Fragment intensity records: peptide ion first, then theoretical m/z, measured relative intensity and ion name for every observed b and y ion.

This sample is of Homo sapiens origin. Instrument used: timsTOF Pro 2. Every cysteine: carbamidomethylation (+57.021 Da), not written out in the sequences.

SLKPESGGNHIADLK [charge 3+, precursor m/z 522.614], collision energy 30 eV
260.1969|999 (y2),
375.2238|648 (y3),
446.2609|714 (y4),
504.2489|944 (b10++),
559.3450|258 (y5),
619.3122|269 (y12++),
683.3597|538 (y13++),
696.4039|384 (y6),
810.4468|790 (y7),
1011.5218|296 (y10),
1140.5643|483 (y11),
1237.6172|500 (y12)

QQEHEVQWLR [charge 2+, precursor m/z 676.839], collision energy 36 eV
257.1244|999 (b2),
474.2823|388 (y3),
602.3409|383 (y4),
652.2686|521 (b5),
701.4093|462 (y5),
751.3369|462 (b6),
830.4519|584 (y6),
967.5108|361 (y7),
1096.5535|393 (y8)

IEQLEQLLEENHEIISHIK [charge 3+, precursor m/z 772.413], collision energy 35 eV
243.1339|382 (b2),
260.1969|506 (y2),
355.7316|40 (y6++),
371.1925|453 (b3),
484.2766|497 (b4),
484.2878|515 (y4),
488.7823|40 (y8++),
597.3719|329 (y5),
610.3251|435 (y10++),
613.3192|386 (b5),
674.8464|417 (y11++),
731.3884|457 (y12++),
787.9305|515 (y13++),
839.4985|409 (y7),
851.9598|329 (y14++),
854.4618|395 (b7),
916.4755|999 (b15++),
916.4811|631 (y15++),
973.0231|524 (y16++),
976.5574|191 (y8),
1028.5209|639 (b17++),
1037.0524|755 (y17++),
1096.5885|533 (b9),
1101.5737|613 (y18++),
1219.6429|40 (y10)

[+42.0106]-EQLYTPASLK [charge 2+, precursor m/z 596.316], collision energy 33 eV
300.1190|623 (b2),
413.2031|895 (b3),
576.2664|999 (b4),
616.3665|927 (y6),
779.4298|551 (y7),
845.4040|264 (b7),
892.5139|839 (y8)

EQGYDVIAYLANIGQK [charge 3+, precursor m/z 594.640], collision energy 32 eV
275.1714|753 (y2),
332.1928|610 (y3),
445.2769|428 (y4),
559.3198|610 (y5),
593.2202|545 (b5),
630.3569|999 (y6),
692.2886|753 (b6),
743.4410|675 (y7),
805.3727|493 (b7),
876.4098|474 (b8),
906.5043|681 (y8),
977.5414|993 (y9),
1039.4731|279 (b9)

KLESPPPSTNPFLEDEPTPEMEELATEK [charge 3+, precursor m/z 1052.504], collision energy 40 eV
371.2289|300 (b3),
377.2031|344 (y3),
448.2402|416 (y4),
458.2609|380 (b4),
555.3137|312 (b5),
561.3243|400 (y5),
574.8010|340 (b11++),
588.7763|999 (y10++),
648.3351|527 (b12++),
652.3665|196 (b6),
687.8265|571 (y12++),
690.3668|208 (y6),
704.8772|288 (b13++),
749.4192|204 (b7),
769.3985|667 (b14++),
819.4094|116 (y7),
826.9119|643 (b15++),
836.4512|388 (b8),
891.4332|451 (b16++),
937.4989|388 (b9),
950.4500|296 (y8),
990.4835|647 (b18++),
1004.4588|404 (y17++),
1051.5419|168 (b10),
1052.9852|372 (y18++),
1176.5453|280 (y10),
1298.0940|152 (b23++),
1354.6360|328 (b24++),
1374.6458|563 (y12),
1408.7471|176 (b13),
1618.7152|324 (y14)

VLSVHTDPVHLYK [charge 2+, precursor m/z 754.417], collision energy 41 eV
310.1761|748 (y2),
536.3191|536 (b5),
560.3191|257 (y4),
637.3668|407 (b6),
752.3937|541 (b7),
756.4403|999 (y6),
871.4672|206 (y7),
948.5149|580 (b9),
1408.7583|240 (y12)

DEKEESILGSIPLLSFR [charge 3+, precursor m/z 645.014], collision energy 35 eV
366.7238|816 (y6++),
409.2194|581 (y3),
522.3035|908 (y4),
631.2570|477 (b5),
635.3875|803 (y5),
718.2890|627 (b6),
732.4403|999 (y6),
831.3730|529 (b7),
845.5244|477 (y7),
932.5564|548 (y8),
944.4571|372 (b8),
989.5778|536 (y9),
1001.4786|385 (b9),
1088.5106|771 (b10)

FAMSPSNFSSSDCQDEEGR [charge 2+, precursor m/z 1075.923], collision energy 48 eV
350.1533|749 (b3),
361.1830|598 (y3),
437.1853|900 (b4),
490.2256|697 (y4),
534.2381|723 (b5),
605.2526|999 (y5),
621.2701|683 (b6),
735.3130|329 (b7),
882.3815|375 (b8),
893.3418|756 (y7),
969.4135|513 (b9),
1008.3687|638 (y8),
1095.4008|243 (y9),
1182.4327|657 (y10),
1269.4648|309 (y11),
1416.5332|315 (y12),
1418.5352|631 (b13)

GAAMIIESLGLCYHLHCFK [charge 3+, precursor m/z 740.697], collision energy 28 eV
331.1435|247 (b4),
444.2275|510 (b5),
454.2119|232 (y3),
557.3116|261 (b6),
582.7575|48 (y8++),
591.2708|60 (y4),
639.2996|174 (y9++),
667.8102|436 (y10++),
686.3542|139 (b7),
724.3523|267 (y11++),
767.8683|728 (y12++),
773.3862|241 (b8),
832.3896|590 (y13++),
841.4138|107 (y6),
886.4703|110 (b9),
888.9316|999 (y14++),
943.4918|185 (b10),
945.4737|708 (y15++),
1004.4771|109 (y7),
1010.9939|271 (y16++),
1046.5125|292 (y17++),
1056.5758|195 (b11),
1334.6133|50 (y10)

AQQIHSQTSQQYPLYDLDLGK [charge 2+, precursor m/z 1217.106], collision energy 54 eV
432.2453|779 (y4),
441.2456|755 (b4),
545.3293|417 (y5),
578.3045|464 (b5),
660.3563|503 (y6),
665.3365|417 (b6),
793.3951|574 (b7),
823.4196|920 (y7),
894.4428|535 (b8),
1033.5564|582 (y9),
1109.5334|708 (b10),
1237.5920|661 (b11),
1400.6553|999 (b12)

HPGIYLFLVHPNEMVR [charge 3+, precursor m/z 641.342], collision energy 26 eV
405.2278|460 (y3),
589.3295|590 (b10++),
621.3266|396 (y10++),
648.3134|409 (y5),
745.3661|849 (y6),
759.3986|559 (y12++),
844.4531|999 (y14++),
882.4250|361 (y7),
892.9794|484 (y15++),
941.5244|338 (b8),
1040.5928|464 (b9),
1241.6460|341 (y10)

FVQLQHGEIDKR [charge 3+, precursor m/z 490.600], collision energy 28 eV
303.2139|384 (y2),
418.2408|349 (y3),
427.7276|531 (y7++),
491.7569|580 (y8++),
531.3250|370 (y4),
548.2989|203 (y9++),
612.3282|999 (y10++),
660.3675|297 (y5),
661.8624|293 (y11++),
717.3890|577 (y6),
753.4042|227 (b6),
854.4479|217 (y7),
982.5065|304 (y8),
1095.5906|454 (y9)

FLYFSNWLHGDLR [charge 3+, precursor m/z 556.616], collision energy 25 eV
261.1598|155 (b2),
355.7008|245 (y6++),
403.2299|33 (y3),
424.2231|236 (b3),
460.2514|180 (y4),
505.7620|303 (y8++),
549.2780|269 (y9++),
597.3104|258 (y5),
622.8122|255 (y10++),
690.8222|174 (b11++),
704.3439|999 (y11++),
710.3944|252 (y6),
760.8859|352 (y12++),
896.4737|105 (y7),
1097.5487|114 (y9)